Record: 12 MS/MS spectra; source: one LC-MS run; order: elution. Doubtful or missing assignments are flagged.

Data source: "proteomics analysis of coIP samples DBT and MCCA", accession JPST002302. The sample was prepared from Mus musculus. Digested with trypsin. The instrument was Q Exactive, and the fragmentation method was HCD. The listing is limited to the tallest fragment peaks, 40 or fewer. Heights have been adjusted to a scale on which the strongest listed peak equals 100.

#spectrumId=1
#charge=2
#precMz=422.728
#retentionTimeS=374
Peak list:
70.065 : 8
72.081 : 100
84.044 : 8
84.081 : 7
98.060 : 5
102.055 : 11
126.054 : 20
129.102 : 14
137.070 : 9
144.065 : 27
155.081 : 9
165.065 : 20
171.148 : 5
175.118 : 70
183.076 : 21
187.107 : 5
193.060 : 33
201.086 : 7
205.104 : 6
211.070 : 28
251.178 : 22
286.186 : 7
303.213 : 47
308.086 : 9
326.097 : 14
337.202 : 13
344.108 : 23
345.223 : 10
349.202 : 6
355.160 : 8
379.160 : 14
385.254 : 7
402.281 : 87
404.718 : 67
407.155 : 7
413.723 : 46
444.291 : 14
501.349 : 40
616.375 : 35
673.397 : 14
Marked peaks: y(1) +R = 175.118 | y(2) +K = 303.213 | y(3) +V = 402.281 | y(4) +V = 501.349 | y(4)++ = 251.178 | y(5) +D = 616.375 | y(6) +G = 673.397 | y(6)++ = 337.202 | b(3) +(+42.01)-EGD = 344.108 | y(2)-NH3 = 286.186 | y(3)-NH3 = 385.254 | b(2)-H2O = 211.070 | b(3)-H2O = 326.097 | a(1) = 144.065 | a(2) = 201.086 | precursor-H2O++ = 413.723 | imm(V) = 72.081 | imm(E-H2O) = 84.044 | imm(K-NH3) = 84.081 | imm(E) = 102.055
What it could be:
1) (+42.01)-EGDVVKR - 85%
Intensity explained: 68%; Bonds covered: 6 of 6

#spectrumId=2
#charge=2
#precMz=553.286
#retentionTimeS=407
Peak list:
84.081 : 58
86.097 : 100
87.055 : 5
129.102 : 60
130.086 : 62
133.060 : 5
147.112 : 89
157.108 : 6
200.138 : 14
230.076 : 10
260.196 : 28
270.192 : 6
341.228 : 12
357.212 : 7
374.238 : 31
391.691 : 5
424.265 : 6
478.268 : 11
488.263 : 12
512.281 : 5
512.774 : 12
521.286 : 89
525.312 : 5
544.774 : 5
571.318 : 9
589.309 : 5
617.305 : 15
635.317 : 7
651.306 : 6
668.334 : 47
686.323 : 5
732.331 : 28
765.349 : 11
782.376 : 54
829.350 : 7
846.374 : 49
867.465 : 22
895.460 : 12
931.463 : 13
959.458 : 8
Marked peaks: y(1) +K = 147.112 | y(2) +I = 260.196 | y(3) +N = 374.238 | y(6) +M(+15.99)EN(+0.98) = 765.349 | b(2) +RL = 270.192 | b(3) +A = 341.228 | b(4) +M(+15.99) = 488.263 | b(5) +E = 617.305 | b(6) +N(+0.98) = 732.331 | b(7) +N = 846.374 | b(8) +I = 959.458 | y(1)-H2O = 129.102 | y(1)-NH3 = 130.086 | y(3)-NH3 = 357.212 | b(4)-CH4SO = 424.265 | b(6)-CH4SO = 668.334 | b(7)-CH4SO = 782.376 | b(7)-NH3 = 829.350 | b(8)-CH4SO = 895.460 | a(5) = 589.309 | a(8) = 931.463 | precursor-CH4SO++ = 521.286 | precursor-NH3++ = 544.774 | internal-N(+0.98)N = 230.076 | imm(K-NH3) = 84.081 | imm(L/I) = 86.097 | imm(N) = 87.055
What it could be:
1) RLAM(+15.99)EN(+0.98)NIK - 99%
Intensity explained: 88%; Bonds covered: 7 of 8

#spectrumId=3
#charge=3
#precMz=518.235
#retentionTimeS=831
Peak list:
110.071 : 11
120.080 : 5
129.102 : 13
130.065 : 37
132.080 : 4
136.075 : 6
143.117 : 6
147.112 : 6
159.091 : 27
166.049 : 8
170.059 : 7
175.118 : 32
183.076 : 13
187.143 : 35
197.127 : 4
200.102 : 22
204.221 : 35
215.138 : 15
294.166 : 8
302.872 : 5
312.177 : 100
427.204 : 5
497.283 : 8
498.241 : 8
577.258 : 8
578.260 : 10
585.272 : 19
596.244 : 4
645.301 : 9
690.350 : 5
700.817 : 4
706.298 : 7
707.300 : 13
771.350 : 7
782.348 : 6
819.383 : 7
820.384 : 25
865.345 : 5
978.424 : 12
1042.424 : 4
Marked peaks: no assignments
What it could be: unassigned

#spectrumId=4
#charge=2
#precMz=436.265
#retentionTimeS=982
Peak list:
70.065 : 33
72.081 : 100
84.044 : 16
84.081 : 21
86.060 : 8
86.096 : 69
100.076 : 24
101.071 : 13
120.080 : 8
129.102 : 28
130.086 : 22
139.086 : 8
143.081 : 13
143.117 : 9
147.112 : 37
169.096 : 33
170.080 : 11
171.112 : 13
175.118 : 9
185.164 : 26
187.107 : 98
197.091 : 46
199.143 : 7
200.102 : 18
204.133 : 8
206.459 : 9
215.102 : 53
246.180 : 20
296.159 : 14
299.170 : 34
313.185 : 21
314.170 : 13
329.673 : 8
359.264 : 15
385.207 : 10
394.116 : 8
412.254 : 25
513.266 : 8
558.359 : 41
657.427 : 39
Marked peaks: y(1) +K = 147.112 | y(2) +V = 246.180 | y(3) +L = 359.264 | y(5) +AQ = 558.359 | y(6) +V = 657.427 | b(2) +(+26.02)-ST = 215.102 | b(3) +V = 314.170 | b(4) +A = 385.207 | b(5) +Q = 513.266 | y(1)-H2O = 129.102 | y(1)-NH3 = 130.086 | b(2)-H2O = 197.091 | b(3)-H2O = 296.159 | a(1) = 86.060 | a(2) = 187.107 | internal-VA-CO = 143.117 | internal-VA = 171.112 | internal-AQ = 200.102 | internal-VAQ = 299.170 | internal-AQL = 313.185 | internal-VAQL = 412.254 | imm(V) = 72.081 | imm(Q-NH3) = 84.044 | imm(K-NH3) = 84.081 | imm(L/I) = 86.096 | imm(Q) = 101.071
What it could be:
1) (+26.02)-STVAQLVK - 85%
Intensity explained: 79%; Bonds covered: 6 of 7

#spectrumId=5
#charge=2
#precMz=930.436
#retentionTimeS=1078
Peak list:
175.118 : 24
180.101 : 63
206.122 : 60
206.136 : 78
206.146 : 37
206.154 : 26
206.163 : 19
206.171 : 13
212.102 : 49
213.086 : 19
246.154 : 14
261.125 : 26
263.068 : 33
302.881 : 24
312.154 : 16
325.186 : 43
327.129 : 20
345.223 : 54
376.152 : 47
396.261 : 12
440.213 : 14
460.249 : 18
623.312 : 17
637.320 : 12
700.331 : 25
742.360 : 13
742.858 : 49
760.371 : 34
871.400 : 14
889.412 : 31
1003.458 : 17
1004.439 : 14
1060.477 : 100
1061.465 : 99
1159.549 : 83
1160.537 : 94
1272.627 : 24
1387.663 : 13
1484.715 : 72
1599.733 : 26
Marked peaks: y(1) +R = 175.118 | y(2) +A = 246.154 | y(3) +V = 345.223 | y(4) +D = 460.249 | y(5) +Y = 623.312 | y(6) +H = 760.371 | y(7) +E = 889.412 | y(8) +N(+0.98) = 1004.439 | y(9) +G = 1061.465 | y(10) +V = 1160.537 | y(12) +NI = 1387.663 | y(13) +P = 1484.715 | y(13)++ = 742.858 | y(14) +D = 1599.733 | b(2) +IM(+15.99) = 261.125 | b(3) +D = 376.152 | b(6) +PNI = 700.331 | y(6)-H2O = 742.360 | y(7)-H2O = 871.400 | b(3)-CH4SO = 312.154 | internal-PN = 212.102 | internal-DP = 213.086 | internal-M(+15.99)D = 263.068 | internal-PNI = 325.186 | internal-DPN = 327.129 | internal-DPNI = 440.213
What it could be:
1) IM(+15.99)DPNIVGN(+0.98)EHYDVAR - 80%
2) IM(+15.99)DPN(+0.98)IVGNEHYDVAR - 15%

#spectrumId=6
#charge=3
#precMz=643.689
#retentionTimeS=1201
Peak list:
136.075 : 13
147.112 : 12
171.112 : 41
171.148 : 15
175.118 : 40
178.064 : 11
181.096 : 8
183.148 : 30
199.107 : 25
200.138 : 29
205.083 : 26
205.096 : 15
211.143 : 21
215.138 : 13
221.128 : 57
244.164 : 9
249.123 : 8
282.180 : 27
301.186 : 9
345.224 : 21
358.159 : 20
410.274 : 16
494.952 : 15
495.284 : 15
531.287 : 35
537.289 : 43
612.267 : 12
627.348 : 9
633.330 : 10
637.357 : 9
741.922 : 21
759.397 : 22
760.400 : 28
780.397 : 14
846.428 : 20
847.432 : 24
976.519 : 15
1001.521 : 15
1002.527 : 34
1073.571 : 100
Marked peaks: y(1) +R = 175.118 | y(5) = 633.330 | y(6) +F = 780.397 | y(8) +PV = 976.519 | y(9) +P = 1073.571 | y(9)++ = 537.289 | y(13)++ = 741.922 | b(2) +TF = 249.123 | a(2) = 221.128 | internal-PIA = 282.180 | internal-PIAK = 410.274
What it could be:
1) TFPTPIAKPPVFTGK(+57.02)DR - 35%

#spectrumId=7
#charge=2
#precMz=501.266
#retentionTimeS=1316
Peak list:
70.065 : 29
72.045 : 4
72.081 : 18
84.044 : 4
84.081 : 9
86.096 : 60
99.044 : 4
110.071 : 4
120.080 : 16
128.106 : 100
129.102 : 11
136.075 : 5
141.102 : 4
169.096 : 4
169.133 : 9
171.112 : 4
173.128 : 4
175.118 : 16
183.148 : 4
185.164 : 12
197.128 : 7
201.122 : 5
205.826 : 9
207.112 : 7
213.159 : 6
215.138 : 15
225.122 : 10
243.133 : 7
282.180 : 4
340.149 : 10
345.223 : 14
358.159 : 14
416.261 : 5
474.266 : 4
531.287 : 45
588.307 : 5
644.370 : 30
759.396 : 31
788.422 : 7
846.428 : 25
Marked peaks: y(1) +R = 175.118 | y(3) +GI = 345.223 | y(4) +E = 474.266 | y(5) +G = 531.287 | y(6) +I = 644.370 | y(7) +D = 759.396 | y(8) +S = 846.428 | b(2) +(+42.01)-LS = 243.133 | b(3) +D = 358.159 | b(2)-H2O = 225.122 | b(3)-H2O = 340.149 | a(1) = 128.106 | a(2) = 215.138 | internal-IG = 171.112 | imm(E-H2O) = 84.044 | imm(L/I) = 86.096
What it could be:
1) (+42.01)-LSDIGEGIR - 90%
Intensity explained: 67%; Bonds covered: 7 of 8

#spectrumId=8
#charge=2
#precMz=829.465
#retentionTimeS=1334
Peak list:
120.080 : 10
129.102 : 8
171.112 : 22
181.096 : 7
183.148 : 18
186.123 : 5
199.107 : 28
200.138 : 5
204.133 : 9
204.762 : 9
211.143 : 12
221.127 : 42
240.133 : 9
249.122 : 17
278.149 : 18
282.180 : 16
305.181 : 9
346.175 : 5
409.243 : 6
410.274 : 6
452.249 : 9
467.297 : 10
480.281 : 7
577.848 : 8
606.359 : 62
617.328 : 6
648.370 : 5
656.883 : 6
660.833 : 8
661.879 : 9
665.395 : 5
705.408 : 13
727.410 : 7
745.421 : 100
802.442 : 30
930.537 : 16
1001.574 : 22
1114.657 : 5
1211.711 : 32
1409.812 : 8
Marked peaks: y(2) +GK = 204.133 | y(3) +T = 305.181 | y(4) +F = 452.249 | y(6) +PV = 648.370 | y(7) +P = 745.421 | y(8) +K(+57.02) = 930.537 | y(9) +A = 1001.574 | y(10) +I = 1114.657 | y(11) +P = 1211.711 | y(11)++ = 606.359 | y(12)++ +T = 656.883 | y(13) +P = 1409.812 | y(13)++ = 705.408 | b(2) +TF = 249.122 | b(3) +P = 346.175 | y(1)-H2O = 129.102 | y(2)-H2O = 186.123 | y(7)-H2O = 727.410 | a(2) = 221.127 | internal-PT-CO = 171.112 | internal-PT-H2O = 181.096 | internal-PI-CO = 183.148 | internal-PT = 199.107 | internal-PI = 211.143 | internal-PIA = 282.180 | internal-PTPI = 409.243 | internal-PIAK(+57.02) = 467.297 | internal-PTPIA = 480.281 | internal-PTPIAK(+57.02) = 665.395 | imm(F) = 120.080
What it could be:
1) TFPTPIAK(+57.02)PPVFTGK - 75%

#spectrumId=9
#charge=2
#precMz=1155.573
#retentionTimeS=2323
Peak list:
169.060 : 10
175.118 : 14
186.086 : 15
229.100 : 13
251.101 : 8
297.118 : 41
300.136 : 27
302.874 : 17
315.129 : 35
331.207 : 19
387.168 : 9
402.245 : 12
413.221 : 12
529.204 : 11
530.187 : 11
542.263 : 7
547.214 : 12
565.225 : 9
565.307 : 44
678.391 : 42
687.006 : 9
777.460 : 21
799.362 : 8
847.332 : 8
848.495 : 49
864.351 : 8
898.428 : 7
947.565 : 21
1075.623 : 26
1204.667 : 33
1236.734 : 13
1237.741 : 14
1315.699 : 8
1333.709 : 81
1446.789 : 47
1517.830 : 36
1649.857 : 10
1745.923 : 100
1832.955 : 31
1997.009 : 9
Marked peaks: y(1) +R = 175.118 | y(3) +GV = 331.207 | y(4) +A = 402.245 | y(5) +Y = 565.307 | y(6) +I = 678.391 | y(7) +V = 777.460 | y(8) +A = 848.495 | y(9) +V = 947.565 | y(10) +Q = 1075.623 | y(11) +E = 1204.667 | y(12) +E = 1333.709 | y(13) +I = 1446.789 | y(14) +A = 1517.830 | y(16) +PM = 1745.923 | y(17) +S = 1832.955 | b(3) +Q(+0.98)GQ = 315.129 | b(5) +YS = 565.225 | b(8) +PMA = 864.351 | y(12)-H2O = 1315.699 | b(2)-H2O = 169.060 | b(3)-H2O = 297.118 | b(5)-H2O = 547.214 | b(8)-NH3 = 847.332 | internal-GQ = 186.086 | internal-PM = 229.100 | internal-YS = 251.101 | internal-PMA = 300.136 | internal-SPMA = 387.168 | internal-PMAI = 413.221 | internal-PMAIE = 542.263
What it could be:
1) Q(+0.98)GQYSPMAIEEQVAVIYAGVR - 60%
2) QGQ(+0.98)YSPMAIEEQVAVIYAGVR - 35%

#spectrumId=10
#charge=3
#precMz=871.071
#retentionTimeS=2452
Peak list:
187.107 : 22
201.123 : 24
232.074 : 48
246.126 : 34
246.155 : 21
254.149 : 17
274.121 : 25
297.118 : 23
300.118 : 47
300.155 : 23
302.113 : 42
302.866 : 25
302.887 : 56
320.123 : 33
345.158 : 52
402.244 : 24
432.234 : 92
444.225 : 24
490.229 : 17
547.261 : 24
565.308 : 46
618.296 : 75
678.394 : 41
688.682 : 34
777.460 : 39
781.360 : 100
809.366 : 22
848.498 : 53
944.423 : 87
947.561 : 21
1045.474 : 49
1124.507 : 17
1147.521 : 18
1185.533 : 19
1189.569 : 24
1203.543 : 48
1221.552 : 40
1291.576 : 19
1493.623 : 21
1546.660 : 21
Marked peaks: y(4)++ = 246.126 | y(8) = 809.366 | y(21)++ = 1147.521 | b(10) = 1185.533 | b(17)++ = 944.423 | a(2) = 187.107
What it could be:
1) DVTRKDSGYYSLTAENSSGSDTQK with an M+2 precursor - 40%

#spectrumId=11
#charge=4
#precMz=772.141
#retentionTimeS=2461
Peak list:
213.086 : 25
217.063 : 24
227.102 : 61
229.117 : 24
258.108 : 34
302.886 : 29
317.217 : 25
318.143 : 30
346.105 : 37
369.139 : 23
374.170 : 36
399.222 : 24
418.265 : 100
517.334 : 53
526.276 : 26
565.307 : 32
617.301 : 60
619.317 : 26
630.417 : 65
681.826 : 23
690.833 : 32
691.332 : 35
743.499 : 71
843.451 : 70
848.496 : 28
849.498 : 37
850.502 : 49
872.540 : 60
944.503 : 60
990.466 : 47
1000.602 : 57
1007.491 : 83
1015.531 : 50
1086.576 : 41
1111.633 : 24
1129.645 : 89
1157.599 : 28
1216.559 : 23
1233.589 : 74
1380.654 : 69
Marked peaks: no assignments
What it could be: no confident match

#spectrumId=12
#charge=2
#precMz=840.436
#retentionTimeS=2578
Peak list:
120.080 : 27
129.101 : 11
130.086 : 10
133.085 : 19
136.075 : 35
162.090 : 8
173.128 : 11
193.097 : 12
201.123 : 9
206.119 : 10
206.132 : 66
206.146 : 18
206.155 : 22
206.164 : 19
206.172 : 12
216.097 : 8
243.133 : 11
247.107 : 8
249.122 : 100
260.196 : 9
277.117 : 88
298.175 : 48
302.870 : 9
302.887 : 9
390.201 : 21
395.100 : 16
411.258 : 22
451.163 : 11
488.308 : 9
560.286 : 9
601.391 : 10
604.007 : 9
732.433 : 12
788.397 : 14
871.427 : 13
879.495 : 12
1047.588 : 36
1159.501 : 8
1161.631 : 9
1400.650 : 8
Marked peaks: y(2) +LK = 260.196 | y(4) +LD = 488.308 | y(5) +L = 601.391 | y(6) +M = 732.433 | y(7) +F = 879.495 | y(9) +PA = 1047.588 | y(10) +N = 1161.631 | b(2) +(+26.02)-SY = 277.117 | b(3) +L = 390.201 | y(1)-H2O = 129.101 | y(1)-NH3 = 130.086 | a(2) = 249.122 | internal-LE = 243.133 | internal-PAFML = 560.286 | imm(F) = 120.080 | imm(Y) = 136.075
What it could be:
1) (+26.02)-SYLENPAFMLLDLK - 85%
Intensity explained: 51%; Bonds covered: 9 of 13